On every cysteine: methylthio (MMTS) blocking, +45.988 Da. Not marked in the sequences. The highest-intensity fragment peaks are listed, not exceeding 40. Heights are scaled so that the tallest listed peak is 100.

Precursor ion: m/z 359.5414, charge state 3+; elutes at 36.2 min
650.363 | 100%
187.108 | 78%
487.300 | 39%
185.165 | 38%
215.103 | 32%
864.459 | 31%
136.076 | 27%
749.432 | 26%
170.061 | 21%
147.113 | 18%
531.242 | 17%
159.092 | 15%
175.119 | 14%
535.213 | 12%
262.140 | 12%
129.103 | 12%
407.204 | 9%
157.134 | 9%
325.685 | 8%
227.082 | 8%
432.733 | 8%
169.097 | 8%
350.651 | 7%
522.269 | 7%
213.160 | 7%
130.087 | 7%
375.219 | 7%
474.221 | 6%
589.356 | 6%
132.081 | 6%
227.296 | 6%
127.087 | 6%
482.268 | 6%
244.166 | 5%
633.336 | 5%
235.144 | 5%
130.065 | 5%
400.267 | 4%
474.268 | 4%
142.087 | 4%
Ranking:
1. IVDVYSRPK	secure, 99%
Calculated monoisotopic mass: 1075.6026 Da; Backbone bonds with an ion: 8 of 8; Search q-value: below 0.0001; Neutral mass: 1075.602 Da
Peak assignments:
650.363 | 100% = y5
187.108 | 78% = int. VD-CO
487.300 | 39% = y4
185.165 | 38% = a2
215.103 | 32% = int. VD
864.459 | 31% = y7
136.076 | 27% = Imm-Y
749.432 | 26% = y6
170.061 | 21% = ?
147.113 | 18% = y1
531.242 | 17% = ?
159.092 | 15% = ?
175.119 | 14% = ?
535.213 | 12% = ?
262.140 | 12% = ?
129.103 | 12% = y1-H2O
407.204 | 9% = int. YSR
157.134 | 9% = ?
325.685 | 8% = y5^2
227.082 | 8% = ?
432.733 | 8% = y7^2
169.097 | 8% = ?
350.651 | 7% = ?
522.269 | 7% = ?
213.160 | 7% = b2
130.087 | 7% = y1-NH3
375.219 | 7% = y6^2
474.221 | 6% = ?
589.356 | 6% = ?
132.081 | 6% = ?
227.296 | 6% = ?
127.087 | 6% = ?
482.268 | 6% = y8^2
244.166 | 5% = y2
633.336 | 5% = y5-NH3
235.144 | 5% = ?
130.065 | 5% = ?
400.267 | 4% = y3
474.268 | 4% = ?
142.087 | 4% = ?

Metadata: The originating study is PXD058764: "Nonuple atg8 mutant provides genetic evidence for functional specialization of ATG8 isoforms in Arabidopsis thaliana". Sample: Arabidopsis thaliana. The sample: strain: Col-0; material: seedlings, 7-day-old; extract: streptavidin pull-down of biotinylated proteins, on-bead trypsin digest. Proteins were cut into peptides with trypsin. Mass spectrometer: Orbitrap Exploris 480. Fragmentation method: HCD.